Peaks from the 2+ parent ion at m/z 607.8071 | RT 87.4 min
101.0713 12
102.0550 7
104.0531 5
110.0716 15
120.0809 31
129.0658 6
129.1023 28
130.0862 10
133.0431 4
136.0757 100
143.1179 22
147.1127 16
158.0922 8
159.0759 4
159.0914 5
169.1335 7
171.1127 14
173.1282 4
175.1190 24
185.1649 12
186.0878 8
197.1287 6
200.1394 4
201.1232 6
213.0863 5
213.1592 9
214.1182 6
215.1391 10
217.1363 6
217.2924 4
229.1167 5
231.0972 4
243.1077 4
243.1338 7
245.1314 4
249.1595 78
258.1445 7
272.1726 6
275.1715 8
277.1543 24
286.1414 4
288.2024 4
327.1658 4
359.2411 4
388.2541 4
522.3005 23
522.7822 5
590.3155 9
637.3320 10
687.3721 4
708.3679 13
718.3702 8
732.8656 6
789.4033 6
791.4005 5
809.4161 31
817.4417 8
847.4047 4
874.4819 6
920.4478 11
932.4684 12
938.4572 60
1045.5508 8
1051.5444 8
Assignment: YLETADYAIR
Conf.: 99%
Alternatives: -
Mods: none
Calculated monoisotopic mass: 1213.5979 Da
Cleavages seen: 9 of 9
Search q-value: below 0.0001
Taxon: Homo sapiens
Order not fixed by the main ion series: none
Peak identities:
101.0713 12 unknown
102.0550 7 immonium E
104.0531 5 unknown
110.0716 15 unknown
120.0809 31 unknown
129.0658 6 unknown
129.1023 28 unknown
130.0862 10 unknown
133.0431 4 unknown
136.0757 100 immonium Y
143.1179 22 unknown
147.1127 16 unknown
158.0922 8 y1-NH3+
159.0759 4 unknown
159.0914 5 unknown
169.1335 7 unknown
171.1127 14 unknown
173.1282 4 unknown
175.1190 24 y1+
185.1649 12 unknown
186.0878 8 unknown
197.1287 6 unknown
200.1394 4 unknown
201.1232 6 unknown
213.0863 5 int. ET-H2O
213.1592 9 unknown
214.1182 6 unknown
215.1391 10 int. LE-CO
217.1363 6 unknown
217.2924 4 unknown
229.1167 5 unknown
231.0972 4 int. ET
243.1077 4 unknown
243.1338 7 int. LE
245.1314 4 unknown
249.1595 78 a2+
258.1445 7 unknown
272.1726 6 unknown
275.1715 8 unknown
277.1543 24 b2+
286.1414 4 unknown
288.2024 4 y2+
327.1658 4 unknown
359.2411 4 y3+
388.2541 4 unknown
522.3005 23 y4+
522.7822 5 unknown
590.3155 9 unknown
637.3320 10 y5+
687.3721 4 unknown
708.3679 13 y6+
718.3702 8 unknown
732.8656 6 unknown
789.4033 6 unknown
791.4005 5 y7-H2O+
809.4161 31 y7+
817.4417 8 unknown
847.4047 4 unknown
874.4819 6 unknown
920.4478 11 y8-H2O+
932.4684 12 unknown
938.4572 60 y8+
1045.5508 8 unknown
1051.5444 8 y9+
Probable second peptide in the scan: GILDVQSVQEK, 2+, precursor 608.33. Ions: y1+ 147.1127, b2+ 171.1127, y5+ 590.3155, y6+ 718.3702, y7+ 817.4417, y8+ 932.4684, y9+ 1045.5508

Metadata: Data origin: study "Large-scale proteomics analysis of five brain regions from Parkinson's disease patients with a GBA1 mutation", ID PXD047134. The specimen is from Homo sapiens. Conditions of this sample: material: brain tissue; clinical group: idiopathic Parkinson's disease. The protein sample was treated with trypsin for digestion. Instrument: Q Exactive HF, HCD.